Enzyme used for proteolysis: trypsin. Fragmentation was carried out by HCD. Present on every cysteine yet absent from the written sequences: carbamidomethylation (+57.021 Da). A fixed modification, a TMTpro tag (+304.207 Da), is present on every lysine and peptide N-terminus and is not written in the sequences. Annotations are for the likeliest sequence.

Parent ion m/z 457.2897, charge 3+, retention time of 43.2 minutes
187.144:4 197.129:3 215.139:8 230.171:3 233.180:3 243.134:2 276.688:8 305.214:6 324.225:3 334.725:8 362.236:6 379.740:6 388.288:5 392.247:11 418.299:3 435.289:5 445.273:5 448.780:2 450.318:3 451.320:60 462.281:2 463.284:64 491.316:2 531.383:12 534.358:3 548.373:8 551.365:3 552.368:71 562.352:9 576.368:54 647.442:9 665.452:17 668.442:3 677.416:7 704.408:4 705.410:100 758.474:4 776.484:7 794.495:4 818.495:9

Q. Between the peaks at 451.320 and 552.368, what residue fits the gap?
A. The residue matching the gap of 101.048 is threonine (T), residue mass 101.048.

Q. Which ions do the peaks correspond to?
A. {"187.144": "internal LT-CO", "197.129": "internal LT-H2O", "215.139": "internal LT", "243.134": "internal IE", "276.688": "y2++", "305.214": "whole tag", "324.225": "y3-H2O++", "392.247": "b1", "435.289": "a2", "445.273": "b2-H2O", "451.320": "y1", "463.284": "b2", "534.358": "y2-H2O", "548.373": "a3", "552.368": "y2", "576.368": "b3", "647.442": "y3-H2O", "665.452": "y3", "677.416": "a4", "705.410": "b4", "776.484": "y4-H2O", "794.495": "y4", "818.495": "b5"}

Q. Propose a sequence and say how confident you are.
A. SAIELTK (99%)

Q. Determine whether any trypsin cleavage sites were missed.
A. The peptide contains none.

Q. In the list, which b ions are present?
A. b1, b2, b3, b4 and b5.

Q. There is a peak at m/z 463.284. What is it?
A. What appears at m/z 463.284 is b2, namely the first 2 residues (SA), charge 1+.

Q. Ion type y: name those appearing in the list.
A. y1, y2, y3 and y4.